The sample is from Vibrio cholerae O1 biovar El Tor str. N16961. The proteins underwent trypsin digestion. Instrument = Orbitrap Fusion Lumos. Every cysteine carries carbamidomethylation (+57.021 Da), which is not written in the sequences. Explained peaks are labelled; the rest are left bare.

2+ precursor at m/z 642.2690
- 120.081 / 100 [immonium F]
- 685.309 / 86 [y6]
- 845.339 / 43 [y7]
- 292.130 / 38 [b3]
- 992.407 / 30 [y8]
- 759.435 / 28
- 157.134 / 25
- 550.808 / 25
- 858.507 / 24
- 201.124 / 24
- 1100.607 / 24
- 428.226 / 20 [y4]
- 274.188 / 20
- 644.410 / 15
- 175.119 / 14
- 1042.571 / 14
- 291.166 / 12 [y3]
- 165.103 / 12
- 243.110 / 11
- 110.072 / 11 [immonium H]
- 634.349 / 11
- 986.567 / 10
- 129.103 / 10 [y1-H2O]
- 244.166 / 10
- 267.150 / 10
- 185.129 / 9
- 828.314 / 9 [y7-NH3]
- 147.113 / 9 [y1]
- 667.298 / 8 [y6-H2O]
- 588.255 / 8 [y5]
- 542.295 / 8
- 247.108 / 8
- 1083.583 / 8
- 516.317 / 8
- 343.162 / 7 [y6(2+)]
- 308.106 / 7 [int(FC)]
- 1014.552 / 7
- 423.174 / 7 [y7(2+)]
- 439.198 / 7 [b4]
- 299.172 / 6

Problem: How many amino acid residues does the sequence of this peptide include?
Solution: The peptide has 11 residues.

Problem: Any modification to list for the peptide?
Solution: None.

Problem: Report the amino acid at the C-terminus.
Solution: Lysine, symbol K.

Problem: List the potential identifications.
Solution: SGFFCPCHGSK (prob. 0.99)
Further peaks fit a co-eluting peptide: AINQVDKLEVR/2 at m/z 642.87, with y1 = 175.119 | b2 = 185.129 | y2 = 274.188 | b3 = 299.172 | y4 = 516.317 | y5 = 644.410 | y6 = 759.435 | y7 = 858.507 | y8 = 986.567 | y9 = 1100.607